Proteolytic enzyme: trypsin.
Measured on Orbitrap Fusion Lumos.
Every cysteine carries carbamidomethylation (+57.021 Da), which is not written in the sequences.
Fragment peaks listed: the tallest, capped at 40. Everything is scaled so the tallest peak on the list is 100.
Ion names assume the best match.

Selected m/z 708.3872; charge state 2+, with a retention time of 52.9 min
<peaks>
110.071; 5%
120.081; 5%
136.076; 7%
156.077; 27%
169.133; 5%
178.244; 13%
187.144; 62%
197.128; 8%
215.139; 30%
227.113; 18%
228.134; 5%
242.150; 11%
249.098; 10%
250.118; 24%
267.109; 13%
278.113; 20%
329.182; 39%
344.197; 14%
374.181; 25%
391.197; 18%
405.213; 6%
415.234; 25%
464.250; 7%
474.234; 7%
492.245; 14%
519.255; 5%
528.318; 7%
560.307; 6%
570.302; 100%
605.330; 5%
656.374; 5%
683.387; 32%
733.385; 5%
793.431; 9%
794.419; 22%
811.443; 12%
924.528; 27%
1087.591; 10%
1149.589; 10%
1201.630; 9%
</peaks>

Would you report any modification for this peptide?
No modification to report.

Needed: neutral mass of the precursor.
Mass (neutral) 1414.760 Da, computed as (m/z − 1.00728) × 2.

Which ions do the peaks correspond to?
y1 +H (156.077), y2 +A (227.113), y3 +F (374.181), y5 +PV (570.302), y6 +I (683.387), y7 +Q (811.443), y8 +L (924.528), y9 +Y (1087.591), y10 +N (1201.630), b2 +TL (215.139), b3 +N (329.182), b4 +Y (492.245), b5 +L (605.330), b6 +Q (733.385), y7-NH3 (794.419), b2-H2O (197.128), b4-H2O (474.234), a2 (187.144), a4 (464.250), internal-LN (228.134), internal-LQ (242.150), internal-NY-CO (250.118), internal-NY (278.113), internal-PVF (344.197), internal-LNY (391.197), internal-YLQ (405.213), internal-PVFA (415.234), internal-NYLQ (519.255), imm. H (110.071), imm. F (120.081), imm. Y (136.076)

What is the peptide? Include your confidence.
TLNYLQIPVFAH [high, 99%]